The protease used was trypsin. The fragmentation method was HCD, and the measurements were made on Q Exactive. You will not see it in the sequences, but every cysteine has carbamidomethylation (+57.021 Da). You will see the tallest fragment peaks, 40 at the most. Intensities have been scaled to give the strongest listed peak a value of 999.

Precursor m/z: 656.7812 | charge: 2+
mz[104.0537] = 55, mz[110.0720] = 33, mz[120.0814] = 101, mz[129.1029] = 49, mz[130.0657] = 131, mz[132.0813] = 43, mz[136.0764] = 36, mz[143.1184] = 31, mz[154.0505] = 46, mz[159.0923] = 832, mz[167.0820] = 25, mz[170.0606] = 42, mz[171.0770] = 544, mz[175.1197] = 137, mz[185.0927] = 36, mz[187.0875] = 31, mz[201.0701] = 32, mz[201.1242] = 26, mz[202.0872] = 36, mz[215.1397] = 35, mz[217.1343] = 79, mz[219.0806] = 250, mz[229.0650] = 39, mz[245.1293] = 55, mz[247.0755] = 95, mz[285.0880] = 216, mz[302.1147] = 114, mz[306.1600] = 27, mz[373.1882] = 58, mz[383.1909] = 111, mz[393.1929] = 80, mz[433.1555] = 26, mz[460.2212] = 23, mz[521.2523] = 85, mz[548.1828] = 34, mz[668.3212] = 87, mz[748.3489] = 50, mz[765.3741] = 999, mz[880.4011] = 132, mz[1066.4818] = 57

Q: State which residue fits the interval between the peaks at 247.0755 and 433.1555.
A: The interval measures 186.0800 and matches tryptophan (W), residue mass 186.0793.

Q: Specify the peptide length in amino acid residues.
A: Peptide length = 10 residues.

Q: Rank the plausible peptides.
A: N[Deamidated]MWDPFQSMR
Certainty: 99%

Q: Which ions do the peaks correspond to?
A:
y1: 175.1197
y2: 306.1600
y3: 393.1929
y4: 521.2523
y5: 668.3212
y6: 765.3741
y6(2+): 383.1909
y7: 880.4011
y8: 1066.4818
b2: 247.0755
b3: 433.1555
b4: 548.1828
y6-17: 748.3489
b2-18: 229.0650
a2: 219.0806
internal PF-28: 217.1343
internal PF: 245.1293
internal WD: 302.1147
internal PFQ: 373.1882
internal PFQS: 460.2212
Imm-M: 104.0537
Imm-F: 120.0814
Imm-W: 159.0923

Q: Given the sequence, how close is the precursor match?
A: Using the theoretical m/z of 656.7761, one obtains an error of +7.8 ppm.

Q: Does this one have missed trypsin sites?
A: The peptide contains none.

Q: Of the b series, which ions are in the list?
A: b2, b3 and b4.

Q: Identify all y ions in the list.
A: y1, y2, y3, y4, y5, y6, y7 and y8.